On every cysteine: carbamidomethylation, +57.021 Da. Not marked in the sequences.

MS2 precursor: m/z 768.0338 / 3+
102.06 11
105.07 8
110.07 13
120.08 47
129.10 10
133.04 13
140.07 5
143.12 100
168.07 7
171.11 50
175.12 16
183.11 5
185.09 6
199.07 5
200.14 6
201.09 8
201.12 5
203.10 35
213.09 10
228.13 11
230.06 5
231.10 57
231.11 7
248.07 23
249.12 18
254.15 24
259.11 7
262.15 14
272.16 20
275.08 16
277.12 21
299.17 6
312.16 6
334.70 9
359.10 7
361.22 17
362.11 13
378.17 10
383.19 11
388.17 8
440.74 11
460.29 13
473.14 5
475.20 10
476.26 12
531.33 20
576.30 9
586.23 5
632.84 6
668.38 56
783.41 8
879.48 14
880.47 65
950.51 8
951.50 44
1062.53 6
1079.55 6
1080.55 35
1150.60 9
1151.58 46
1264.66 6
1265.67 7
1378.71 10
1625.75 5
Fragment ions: [(143.12, "a(2)"), (880.47, "y(8)"), (231.10, "int. TE"), (668.38, "y(6)"), (171.11, "b(2)"), (120.08, "imm(F)"), (1151.58, "y(11)"), (951.50, "y(9)"), (203.10, "int. TE-CO"), (1080.55, "y(10)"), (254.15, "b(3)-H2O"), (248.07, "int. SC"), (277.12, "int. EF"), (272.16, "b(3)"), (531.33, "y(5)"), (249.12, "int. EF-CO"), (361.22, "y(3)"), (275.08, "int. CN"), (175.12, "y(1)"), (262.15, "y(2)"), (133.04, "imm(C(cam))"), (110.07, "imm(H)"), (362.11, "int. SCN"), (460.29, "y(4)"), (476.26, "y(9)(2+)"), (440.74, "y(8)(2+)"), (228.13, "int. NL"), (383.19, "b(4)-H2O"), (102.06, "imm(E)"), (213.09, "int. PN[+0.9840]"), (1378.71, "y(13)"), (378.17, "int. TEF"), (475.20, "int. SCNL"), (576.30, "y(11)(2+)"), (334.70, "y(6)(2+)"), (388.17, "int. CNL"), (201.09, "int. AE"), (783.41, "y(7)"), (259.11, "int. EF-H2O"), (1265.67, "y(12) iso1"), (1062.53, "y(10)-H2O"), (1264.66, "y(12)"), (632.84, "y(12)(2+)"), (185.09, "int. PN[+0.9840]-CO"), (299.17, "int. NLA"), (200.14, "int. NL-CO"), (183.11, "int. VT-H2O"), (201.12, "int. VT"), (230.06, "int. SC-H2O")]
Proposed sequence: AVTEFESCNLAEAPN[+0.9840]HAVVSR
Match confidence: very strong
Calculated mass: 2301.0696 Da; Precursor error: +4.3 ppm; Explained intensity: 90%; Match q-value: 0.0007; Measured neutral mass: 2301.080 Da

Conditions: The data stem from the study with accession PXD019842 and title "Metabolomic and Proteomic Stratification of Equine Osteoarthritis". Sample organism: Equus caballus. enzyme=trypsin. The measurements were made on Q Exactive.